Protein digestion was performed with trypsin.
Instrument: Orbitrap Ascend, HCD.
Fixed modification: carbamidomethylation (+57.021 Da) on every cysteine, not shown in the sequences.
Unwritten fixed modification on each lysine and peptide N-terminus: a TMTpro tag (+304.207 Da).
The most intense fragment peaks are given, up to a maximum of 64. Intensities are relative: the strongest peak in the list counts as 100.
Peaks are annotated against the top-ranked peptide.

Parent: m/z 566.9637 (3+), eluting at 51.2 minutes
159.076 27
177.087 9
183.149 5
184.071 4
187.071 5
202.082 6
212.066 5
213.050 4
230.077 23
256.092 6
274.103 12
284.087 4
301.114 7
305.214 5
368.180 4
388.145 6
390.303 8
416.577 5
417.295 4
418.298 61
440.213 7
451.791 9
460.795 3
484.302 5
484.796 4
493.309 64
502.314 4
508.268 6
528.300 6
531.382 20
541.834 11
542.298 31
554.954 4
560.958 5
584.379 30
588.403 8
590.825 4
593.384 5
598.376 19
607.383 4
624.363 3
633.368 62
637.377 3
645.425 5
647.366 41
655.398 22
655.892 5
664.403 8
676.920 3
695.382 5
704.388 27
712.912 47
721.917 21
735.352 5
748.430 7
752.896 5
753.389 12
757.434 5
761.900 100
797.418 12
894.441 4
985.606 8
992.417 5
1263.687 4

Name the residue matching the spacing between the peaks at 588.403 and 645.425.
For a gap of 57.022, the match is glycine (G), with residue mass 57.021.

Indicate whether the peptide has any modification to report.
Yes, the peptide carries phosphorylation on T7.

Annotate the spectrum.
y2-H2O+ at 159.076 | y2+ at 177.087 | DA internal at 187.071 | ND-CO internal at 202.082 | ND internal at 230.077 | y3-H2O+ at 274.103 | NDA internal at 301.114 | intact tag at 305.214 | y4-H2O+ at 388.145 | a1+ at 390.303 | b1+ at 418.298 | PIND internal at 440.213 | b6++ at 451.791 | b7-H3PO4++ at 493.309 | b2+ at 531.382 | b8-H3PO4++ at 541.834 | b7++ at 542.298 | precursor-H2O+++ at 560.958 | b3+ at 588.403 | b8++ at 590.825 | b9-H3PO4++ at 598.376 | b4+ at 645.425 | b9++ at 647.366 | b10-H3PO4++ at 655.398 | b10-H2O++ at 695.382 | b10++ at 704.388 | b11-H3PO4++ at 712.912 | b12-H3PO4++ at 748.430 | b11-H2O++ at 752.896 | b11-NH3++ at 753.389 | b11++ at 761.900 | b12++ at 797.418 | b7-H3PO4+ at 985.606

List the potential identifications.
LLGGTRT[Phospho]PINDAS
Match probability: 0.90
Could also be: LLGGT[Phospho]RTPINDAS [0.10]
Localization is not certain.

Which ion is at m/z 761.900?
The peak at m/z 761.900 is the ion b11++, which here means the first 11 residues (LLGGTRTPIND), charge 2+.

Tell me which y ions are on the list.
y2.

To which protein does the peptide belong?
Solute carrier family 35 member F6 (SLC35F6, Q8N357), residues 359 to 371.